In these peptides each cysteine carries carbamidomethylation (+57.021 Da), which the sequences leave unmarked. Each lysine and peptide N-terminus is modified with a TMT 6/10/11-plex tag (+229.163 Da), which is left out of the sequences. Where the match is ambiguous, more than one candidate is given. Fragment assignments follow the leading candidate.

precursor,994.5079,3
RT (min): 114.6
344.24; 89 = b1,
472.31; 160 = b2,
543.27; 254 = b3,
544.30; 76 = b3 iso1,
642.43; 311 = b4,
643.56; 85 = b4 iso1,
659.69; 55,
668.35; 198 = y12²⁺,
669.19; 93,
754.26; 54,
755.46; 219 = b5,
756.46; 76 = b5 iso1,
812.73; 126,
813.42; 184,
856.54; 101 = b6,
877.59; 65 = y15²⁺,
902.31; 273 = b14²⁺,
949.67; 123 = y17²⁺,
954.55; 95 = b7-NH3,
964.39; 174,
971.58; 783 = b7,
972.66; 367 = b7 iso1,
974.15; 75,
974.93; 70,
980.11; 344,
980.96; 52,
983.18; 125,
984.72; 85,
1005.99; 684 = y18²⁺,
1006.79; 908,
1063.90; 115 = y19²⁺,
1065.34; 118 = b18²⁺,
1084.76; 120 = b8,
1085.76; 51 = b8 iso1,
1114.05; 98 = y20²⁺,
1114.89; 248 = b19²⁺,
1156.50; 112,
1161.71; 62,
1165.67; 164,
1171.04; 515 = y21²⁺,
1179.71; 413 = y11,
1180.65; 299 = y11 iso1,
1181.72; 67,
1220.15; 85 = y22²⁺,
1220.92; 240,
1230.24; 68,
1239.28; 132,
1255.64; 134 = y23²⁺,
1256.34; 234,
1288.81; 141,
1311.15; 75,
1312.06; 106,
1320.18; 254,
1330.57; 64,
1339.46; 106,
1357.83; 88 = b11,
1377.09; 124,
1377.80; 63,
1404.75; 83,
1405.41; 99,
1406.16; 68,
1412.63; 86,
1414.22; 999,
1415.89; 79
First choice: NQAVLTDLGSECERPASAVTFVTMR
Assignment confidence: almost certain
Chemical formula: C123[13C]4H210N35[15N]O42S2; Precursor error: +2.3 ppm; Neutral mass: 2980.502 Da; Residues the ladder does not order: G9-S10, C12-E13, P15-A18, T20-R25

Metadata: The sample comes from Paratrimastix pyriformis. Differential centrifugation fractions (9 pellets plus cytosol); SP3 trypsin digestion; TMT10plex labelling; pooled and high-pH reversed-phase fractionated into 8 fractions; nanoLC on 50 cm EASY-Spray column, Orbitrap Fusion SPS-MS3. Conditions of this sample: material: cells; tmt channels: differential centrifugation subcellular fractions (LOPIT). The proteins had been digested by trypsin. Spectra were acquired by CID fragmentation; the instrument was Orbitrap Fusion. MS2 resolution: low (0.5 m/z tolerance).